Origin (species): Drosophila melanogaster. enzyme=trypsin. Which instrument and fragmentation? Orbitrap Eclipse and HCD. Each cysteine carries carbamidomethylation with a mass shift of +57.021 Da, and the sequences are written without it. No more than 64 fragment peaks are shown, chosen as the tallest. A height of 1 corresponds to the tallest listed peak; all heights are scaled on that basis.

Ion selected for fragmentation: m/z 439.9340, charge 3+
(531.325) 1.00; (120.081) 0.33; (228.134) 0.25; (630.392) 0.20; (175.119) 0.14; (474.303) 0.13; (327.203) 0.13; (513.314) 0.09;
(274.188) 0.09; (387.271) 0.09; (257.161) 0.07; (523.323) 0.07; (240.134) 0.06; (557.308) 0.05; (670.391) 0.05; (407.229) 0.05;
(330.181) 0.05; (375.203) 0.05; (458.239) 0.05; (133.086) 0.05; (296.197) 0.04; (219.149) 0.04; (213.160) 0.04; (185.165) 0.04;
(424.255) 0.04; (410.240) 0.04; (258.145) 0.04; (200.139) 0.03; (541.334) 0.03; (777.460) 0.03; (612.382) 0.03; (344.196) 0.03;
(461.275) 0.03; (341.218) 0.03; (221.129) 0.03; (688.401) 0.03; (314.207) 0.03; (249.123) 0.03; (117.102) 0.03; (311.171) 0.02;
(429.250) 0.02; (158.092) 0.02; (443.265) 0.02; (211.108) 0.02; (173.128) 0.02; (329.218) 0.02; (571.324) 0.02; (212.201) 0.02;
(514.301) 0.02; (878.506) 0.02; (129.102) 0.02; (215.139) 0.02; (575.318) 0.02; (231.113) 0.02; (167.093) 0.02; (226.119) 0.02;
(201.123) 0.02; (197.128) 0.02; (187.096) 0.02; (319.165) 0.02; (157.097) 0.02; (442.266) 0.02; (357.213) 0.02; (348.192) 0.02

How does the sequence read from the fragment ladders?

The precursor m/z of 439.9340 at charge 3+ translates to a neutral mass of 1316.780 Da.

y series | from C-terminus | start H2O + H+ (19.018):
y1 175.119: +156.101 = R
y2 274.188: +99.069 = V
y3 387.271: +113.083 = L/I
y4 474.303: +87.032 = S
y5 531.325: +57.022 = G
y6 630.392: +99.067 = V
y7 777.460: +147.068 = F
y8 878.506: +101.046 = T
Step from the final y ion to the whole peptide (MH+): 439.28 = residues not identified by this step

We read the b series from the N-terminus, starting from a proton (1.007):
b2 228.134: +227.127 = a gap (could be A + R, or L/I + N, or Q + V, in either order)
b3 327.203: +99.069 = V
b5 541.334: +214.131 = a gap (could be L/I + T, in either order)
b6 688.401: +147.067 = F

Joining the ladders at b 327.203 and y 878.506: 113.09 = L/I

Partial sequence: {227.127}VLTFVGSLVR. I and L are not distinguished.

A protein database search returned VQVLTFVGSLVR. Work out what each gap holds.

The gap of 227.127 is VQ, calculated 227.127.
The peptide's calculated mass is 1316.782 Da.

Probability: 99%
Annotated peaks: 120.081 -> immonium F | 129.102 -> int. VG-CO | 157.097 -> int. VG | 158.092 -> y(1)-NH3 | 173.128 -> int. SL-CO | 175.119 -> y(1) | 185.165 -> int. VL-CO | 197.128 -> int. LT-H2O | 200.139 -> a(2) | 201.123 -> int. SL | 211.108 -> b(2)-NH3 | 213.160 -> int. VL | 215.139 -> int. LT | 221.129 -> int. TF-CO | 228.134 -> b(2) | 231.113 -> int. TF-H2O | 240.134 -> int. GSL-H2O | 249.123 -> int. TF | 257.161 -> y(2)-NH3 | 258.145 -> int. GSL | 274.188 -> y(2) | 296.197 -> int. VLT-H2O | 314.207 -> int. VLT | 327.203 -> b(3) | 330.181 -> int. TFV-H2O | 341.218 -> int. QVL | 348.192 -> int. TFV | 357.213 -> int. VGSL | 387.271 -> y(3) | 442.266 -> int. QVLT | 461.275 -> int. VLTF | 474.303 -> y(4) | 513.314 -> y(5)-H2O | 514.301 -> y(5)-NH3 | 523.323 -> b(5)-H2O | 531.325 -> y(5) | 541.334 -> b(5) | 612.382 -> y(6)-H2O | 630.392 -> y(6) | 670.391 -> b(6)-H2O | 688.401 -> b(6) | 777.460 -> y(7) | 878.506 -> y(8)